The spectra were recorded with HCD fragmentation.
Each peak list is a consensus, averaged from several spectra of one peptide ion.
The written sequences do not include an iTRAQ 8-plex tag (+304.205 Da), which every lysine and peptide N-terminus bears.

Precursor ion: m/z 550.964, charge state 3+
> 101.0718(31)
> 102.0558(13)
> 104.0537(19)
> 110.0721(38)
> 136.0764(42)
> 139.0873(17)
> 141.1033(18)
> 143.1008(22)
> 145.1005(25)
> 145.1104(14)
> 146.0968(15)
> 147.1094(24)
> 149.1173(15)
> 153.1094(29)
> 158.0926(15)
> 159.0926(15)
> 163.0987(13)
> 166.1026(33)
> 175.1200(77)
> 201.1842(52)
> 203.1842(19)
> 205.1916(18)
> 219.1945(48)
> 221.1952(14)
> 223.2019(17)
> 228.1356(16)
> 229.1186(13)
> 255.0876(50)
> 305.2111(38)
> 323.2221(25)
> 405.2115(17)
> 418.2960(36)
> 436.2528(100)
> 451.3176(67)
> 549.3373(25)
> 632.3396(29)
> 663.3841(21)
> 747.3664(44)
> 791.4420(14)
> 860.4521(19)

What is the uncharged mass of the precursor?
From (m/z − 1.00728) × 3 we get 1649.870 Da.

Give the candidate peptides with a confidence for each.
MLNQLDNLTER, near certain

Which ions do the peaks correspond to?
436.2528 is b1; 175.1200 is y1; 747.3664 is y6; 305.2111 is cleaved tag; 101.0718 is immonium Q; 632.3396 is y5; 549.3373 is b2; 663.3841 is b3; 104.0537 is immonium M; 860.4521 is y7; 405.2115 is y3; 158.0926 is y1-NH3; 791.4420 is b4; 102.0558 is immonium E

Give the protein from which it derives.
Regulator of sigma D (rsd, P0AFX4), residues 1 to 11.

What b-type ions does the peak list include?
b1, b2, b3 and b4.

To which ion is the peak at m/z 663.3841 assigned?
Ion: b3. m/z: 663.3841. Corresponds to the first 3 residues (MLN), charge 1+.